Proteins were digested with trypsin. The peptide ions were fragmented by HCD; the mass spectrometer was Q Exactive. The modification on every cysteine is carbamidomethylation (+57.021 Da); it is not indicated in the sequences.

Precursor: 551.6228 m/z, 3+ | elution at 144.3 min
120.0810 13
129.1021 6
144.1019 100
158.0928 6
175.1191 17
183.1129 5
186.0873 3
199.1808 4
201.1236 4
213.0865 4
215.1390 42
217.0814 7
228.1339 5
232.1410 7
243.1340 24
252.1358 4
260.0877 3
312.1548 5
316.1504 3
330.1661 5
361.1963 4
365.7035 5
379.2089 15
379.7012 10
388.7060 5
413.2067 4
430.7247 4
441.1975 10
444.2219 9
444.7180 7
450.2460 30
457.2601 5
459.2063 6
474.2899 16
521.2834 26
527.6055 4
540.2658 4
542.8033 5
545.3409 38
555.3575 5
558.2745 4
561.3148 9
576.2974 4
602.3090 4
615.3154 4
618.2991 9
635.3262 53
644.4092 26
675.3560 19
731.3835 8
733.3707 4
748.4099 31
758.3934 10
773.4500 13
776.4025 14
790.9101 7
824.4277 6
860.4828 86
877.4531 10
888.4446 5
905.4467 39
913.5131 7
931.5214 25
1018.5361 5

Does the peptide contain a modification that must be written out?
No modifications to list.

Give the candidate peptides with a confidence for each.
GRFLSNTELNAAFGR
Estimated confidence: very strong

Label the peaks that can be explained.
635.33 (y6); 215.14 (int. EL-CO); 905.45 (b8); 748.41 (y7); 450.25 (y4); 521.28 (y5); 243.13 (int. EL); 675.36 (b6); 175.12 (y1); 379.21 (y3); 776.40 (b7); 120.08 (imm. F); 379.70 (b7-H2O++); 877.45 (y8); 758.39 (b7-H2O); 618.30 (y6-NH3); 444.22 (b8-H2O++); 561.31 (b5); 731.38 (y7-NH3); 444.72 (b8-NH3++); 232.14 (y2); 158.09 (y1-NH3); 1018.54 (b9); 388.71 (b7++); 228.13 (int. LN); 183.11 (int. LS-H2O); 457.26 (b4-NH3); 201.12 (int. LS); 558.27 (b10-NH3++); 361.20 (b3); 602.31 (b11++); 186.09 (int. NA)